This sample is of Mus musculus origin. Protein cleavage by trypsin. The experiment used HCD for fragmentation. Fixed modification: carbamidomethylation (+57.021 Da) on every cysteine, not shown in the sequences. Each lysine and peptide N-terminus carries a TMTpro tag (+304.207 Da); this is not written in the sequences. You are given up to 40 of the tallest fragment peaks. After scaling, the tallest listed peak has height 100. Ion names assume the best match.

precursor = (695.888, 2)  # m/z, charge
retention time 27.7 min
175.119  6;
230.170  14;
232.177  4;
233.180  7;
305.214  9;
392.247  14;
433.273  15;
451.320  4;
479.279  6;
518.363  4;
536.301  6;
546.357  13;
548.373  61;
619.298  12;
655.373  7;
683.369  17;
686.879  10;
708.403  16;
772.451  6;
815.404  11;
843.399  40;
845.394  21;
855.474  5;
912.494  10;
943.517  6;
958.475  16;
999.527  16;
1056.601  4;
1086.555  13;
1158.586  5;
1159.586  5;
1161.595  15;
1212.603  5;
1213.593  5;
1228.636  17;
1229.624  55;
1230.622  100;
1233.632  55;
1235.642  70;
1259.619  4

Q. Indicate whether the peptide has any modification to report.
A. No, none.

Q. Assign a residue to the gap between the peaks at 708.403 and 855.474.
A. A residue mass of 147.068, that of phenylalanine (F), matches the observed gap of 147.071.

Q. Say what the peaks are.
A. 451.320 (y1), 548.373 (y2), 708.403 (y3), 855.474 (y4), 912.494 (y5), 999.527 (y6), 392.247 (b1), 479.279 (b2), 536.301 (b3), 683.369 (b4), 843.399 (b5), 655.373 (a4), 815.404 (a5), 686.879 (precursor-H2O++), 305.214 (intact tag)

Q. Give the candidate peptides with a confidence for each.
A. SSGFCPK 99%

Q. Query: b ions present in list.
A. b1, b2, b3, b4 and b5.

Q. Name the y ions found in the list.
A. y1, y2, y3, y4, y5 and y6.